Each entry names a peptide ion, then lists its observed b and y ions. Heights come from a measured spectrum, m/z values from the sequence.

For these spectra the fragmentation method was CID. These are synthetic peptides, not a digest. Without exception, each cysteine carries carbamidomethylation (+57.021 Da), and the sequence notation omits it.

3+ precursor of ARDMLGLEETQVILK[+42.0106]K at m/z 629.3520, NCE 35
870.472;1.00 = b_15++, 543.386;0.59 = y_4, 672.335;0.58 = b_12++, 728.877;0.49 = b_13++, 430.302;0.42 = y_3, 642.455;0.34 = y_5, 785.419;0.31 = b_14++, 317.218;0.21 = y_2,
558.771;0.21 = b_10++, 770.513;0.19 = y_6, 871.561;0.19 = y_7, 644.318;0.18 = b_6, 757.403;0.15 = b_7, 886.445;0.13 = b_8, 829.955;0.11 = y_14++, 508.247;0.10 = b_9++,
587.297;0.09 = b_5, 1015.488;0.09 = b_9, 436.284;0.07 = y_7++, 443.726;0.06 = b_8++, 500.806;0.06 = y_8++, 1000.604;0.06 = y_8, 474.213;0.05 = b_4, 565.327;0.05 = y_9++,
228.146;0.03 = b_2, 379.205;0.03 = b_7++, 650.380;0.03 = y_11++, 1116.535;0.03 = b_10, 1129.646;0.03 = y_9, 343.172;0.02 = b_3, 385.760;0.02 = y_6++, 621.869;0.02 = y_10++,
622.801;0.02 = b_11++, 706.922;0.02 = y_12++, 772.442;0.02 = y_13++, 321.731;0.01 = y_5++

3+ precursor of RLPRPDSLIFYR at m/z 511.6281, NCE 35
368.217;1.00 = b_6++, 798.451;0.60 = y_6, 598.335;0.57 = y_4, 505.769;0.50 = y_8++, 679.883;0.30 = b_11++, 688.888;0.26 = y_11++, 485.251;0.17 = y_3, 632.346;0.13 = y_10++,
524.817;0.11 = b_9++, 262.177;0.10 = b_4++, 468.275;0.10 = b_8++, 1010.531;0.09 = y_8, 411.733;0.08 = b_7++, 711.419;0.08 = y_5, 175.119;0.07 = y_1, 270.192;0.05 = b_2,
338.182;0.05 = y_2, 310.703;0.03 = b_5++, 367.245;0.02 = b_3, 523.346;0.01 = b_4, 913.478;0.01 = y_7

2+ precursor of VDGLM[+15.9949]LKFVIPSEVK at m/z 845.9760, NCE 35
738.928;1.00 = y_13++, 559.309;0.53 = y_5, 1132.643;0.37 = b_10, 918.529;0.27 = y_8, 672.393;0.16 = y_6, 771.461;0.12 = y_7, 1019.559;0.12 = b_9, 1046.625;0.12 = y_9,
653.876;0.10 = y_11++, 920.491;0.10 = b_8, 772.923;0.08 = b_14++, 773.423;0.08 = b_7, 1445.771;0.08 = b_13, 645.328;0.06 = b_6, 1159.708;0.06 = y_10, 796.442;0.04 = y_14++,
246.181;0.02 = y_2, 385.208;0.02 = b_4, 710.418;0.02 = y_12++, 1544.839;0.02 = b_14

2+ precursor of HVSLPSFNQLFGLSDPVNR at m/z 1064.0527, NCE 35
485.283;1.00 = y_4, 1690.855;0.65 = y_15, 1642.822;0.55 = b_15, 857.448;0.27 = y_8, 1890.971;0.24 = y_17, 845.931;0.20 = y_15++, 1004.516;0.20 = y_9, 1270.658;0.17 = b_11,
1440.763;0.16 = b_13, 687.342;0.15 = y_6, 1359.702;0.13 = y_12, 1117.600;0.11 = y_10, 1010.505;0.10 = b_9, 1123.589;0.10 = b_10, 902.473;0.09 = y_16++, 437.251;0.08 = b_4,
1245.659;0.08 = y_11, 600.310;0.06 = y_5, 800.426;0.06 = y_7, 1327.679;0.06 = b_12, 1506.770;0.06 = y_13, 1803.939;0.06 = y_16, 945.989;0.05 = y_17++, 1527.795;0.05 = b_14,
768.404;0.04 = b_7, 882.447;0.04 = b_8, 995.523;0.04 = y_18++, 1952.986;0.04 = b_18, 1593.802;0.03 = y_14, 324.167;0.02 = b_3, 635.833;0.02 = b_11++, 870.441;0.02 = b_16++,
919.975;0.02 = b_17++, 976.997;0.02 = b_18++, 621.336;0.01 = b_6, 753.889;0.01 = y_13++, 1838.944;0.01 = b_17

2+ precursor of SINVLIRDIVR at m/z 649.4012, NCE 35
911.531;1.00 = b_8, 387.271;0.67 = y_3, 1123.683;0.39 = b_10, 640.403;0.29 = b_6, 502.298;0.14 = y_4, 315.166;0.13 = b_3, 1024.615;0.11 = b_9, 414.235;0.08 = b_4,
796.504;0.08 = b_7, 549.343;0.07 = y_9++, 386.245;0.06 = y_6++, 492.322;0.06 = y_8++, 527.319;0.05 = b_5, 201.123;0.03 = b_2, 274.187;0.03 = y_2, 605.885;0.03 = y_10++,
884.568;0.03 = y_7, 442.787;0.02 = y_7++, 771.484;0.02 = y_6, 456.269;0.01 = b_8++, 1097.679;0.01 = y_9

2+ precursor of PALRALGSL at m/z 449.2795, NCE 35
729.462;1.00 = y_7, 622.404;0.92 = b_6, 383.732;0.75 = b_8++, 766.457;0.57 = b_8, 679.425;0.41 = b_7, 800.499;0.33 = y_8, 311.705;0.31 = b_6++, 169.097;0.26 = b_2,
616.378;0.24 = y_6, 219.134;0.23 = y_2, 276.155;0.23 = y_3, 509.319;0.19 = b_5, 438.282;0.14 = b_4, 132.102;0.13 = y_1, 340.216;0.08 = b_7++, 282.181;0.06 = b_3,
389.239;0.05 = y_4, 460.277;0.03 = y_5, 219.645;0.02 = b_4++, 255.163;0.01 = b_5++

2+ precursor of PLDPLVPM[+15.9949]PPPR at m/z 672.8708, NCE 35
710.365;1.00 = y_6, 635.376;0.60 = b_6, 1019.571;0.52 = y_9, 326.171;0.36 = b_3, 1134.598;0.15 = y_10, 809.434;0.13 = y_7, 567.802;0.12 = y_10++, 510.289;0.11 = y_9++,
466.277;0.09 = y_4, 536.308;0.08 = b_5, 879.464;0.06 = b_8, 211.144;0.04 = b_2, 922.518;0.03 = y_8, 355.686;0.02 = y_6++, 423.224;0.02 = b_4, 613.313;0.01 = y_5

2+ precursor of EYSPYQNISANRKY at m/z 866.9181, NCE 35
677.349;1.00 = y_11++, 720.865;0.46 = y_12++, 738.389;0.46 = y_6, 802.397;0.25 = y_13++, 965.516;0.25 = y_8, 1353.691;0.17 = y_11, 776.381;0.16 = b_13++, 1093.575;0.14 = y_9,
851.473;0.12 = y_7, 651.357;0.11 = y_5, 580.320;0.08 = y_4, 712.334;0.08 = b_12++, 1423.660;0.06 = b_12, 628.823;0.05 = y_10++, 995.447;0.05 = b_8, 1256.638;0.05 = y_10,
466.277;0.04 = y_3, 547.291;0.03 = y_9++, 768.320;0.03 = b_6, 1440.723;0.03 = y_12, 310.176;0.02 = y_2, 640.261;0.01 = b_5

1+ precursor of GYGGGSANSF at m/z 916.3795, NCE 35
696.295;1.00 = y_8, 751.301;0.55 = b_9, 664.269;0.32 = b_8, 550.226;0.18 = b_7, 639.273;0.16 = y_7, 479.188;0.08 = b_6, 582.252;0.07 = y_6, 525.230;0.06 = y_5,
438.198;0.04 = y_4, 367.161;0.03 = y_3, 392.156;0.02 = b_5, 859.358;0.02 = y_9, 335.135;0.01 = b_4

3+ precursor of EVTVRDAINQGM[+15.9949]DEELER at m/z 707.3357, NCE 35
618.762;1.00 = y_10++, 946.444;0.61 = y_16++, 994.415;0.50 = y_8, 675.331;0.40 = y_5, 884.484;0.34 = b_8, 790.358;0.32 = y_6, 937.393;0.24 = y_7, 561.740;0.23 = y_9++,
546.288;0.21 = y_4, 585.336;0.19 = b_5, 995.979;0.19 = y_17++, 846.386;0.18 = y_14++, 563.796;0.16 = b_10++, 665.825;0.16 = b_12++, 417.246;0.13 = y_3, 304.162;0.11 = y_2,
592.307;0.11 = b_11++, 771.400;0.11 = b_7, 973.444;0.11 = b_17++, 998.527;0.11 = b_9, 497.711;0.10 = y_8++, 852.381;0.08 = b_15++, 1236.516;0.08 = y_10, 499.767;0.06 = b_9++,
700.362;0.06 = b_6, 768.336;0.06 = y_13++, 895.921;0.06 = y_15++, 1122.473;0.06 = y_9, 469.200;0.05 = y_7++, 787.859;0.05 = b_14++, 1126.585;0.05 = b_10, 429.234;0.03 = b_4,
442.745;0.03 = b_8++, 908.923;0.03 = b_16++, 229.118;0.02 = b_2, 330.166;0.02 = b_3, 723.338;0.02 = b_13++

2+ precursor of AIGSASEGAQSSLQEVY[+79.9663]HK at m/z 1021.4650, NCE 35
1426.636;1.00 = y_12, 929.404;0.96 = y_17++, 1170.519;0.89 = y_9, 527.201;0.59 = y_3, 1083.487;0.56 = y_8, 821.859;0.44 = y_14++, 626.270;0.34 = y_4, 900.894;0.32 = y_16++,
996.455;0.31 = y_7, 857.378;0.28 = y_15++, 948.412;0.28 = b_18++, 1515.729;0.26 = b_16, 1369.615;0.24 = y_11, 1642.711;0.22 = y_14, 985.946;0.21 = y_18++, 872.411;0.19 = b_10,
755.312;0.16 = y_5, 1416.660;0.16 = b_15, 959.443;0.13 = b_11, 1287.618;0.13 = b_14, 713.822;0.12 = y_12++, 744.352;0.10 = b_9, 1555.679;0.10 = y_13, 1758.758;0.09 = b_17,
616.294;0.08 = b_7, 1159.559;0.08 = b_13, 400.219;0.06 = b_5, 778.343;0.06 = y_13++, 1046.475;0.06 = b_12, 673.315;0.05 = b_8, 585.763;0.04 = y_9++, 883.371;0.04 = y_6,
1298.578;0.04 = y_10, 1713.748;0.04 = y_15, 685.311;0.03 = y_11++, 1895.817;0.03 = b_18, 649.792;0.02 = y_10++, 1857.802;0.02 = y_17, 329.182;0.01 = b_4, 487.251;0.01 = b_6

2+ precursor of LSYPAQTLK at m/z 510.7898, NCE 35
657.393;1.00 = y_6, 410.732;0.74 = y_7++, 820.456;0.42 = y_7, 201.123;0.11 = b_2, 907.488;0.09 = y_8, 364.187;0.06 = b_3, 329.200;0.03 = y_6++, 560.340;0.03 = y_5,
361.245;0.02 = y_3, 489.303;0.01 = y_4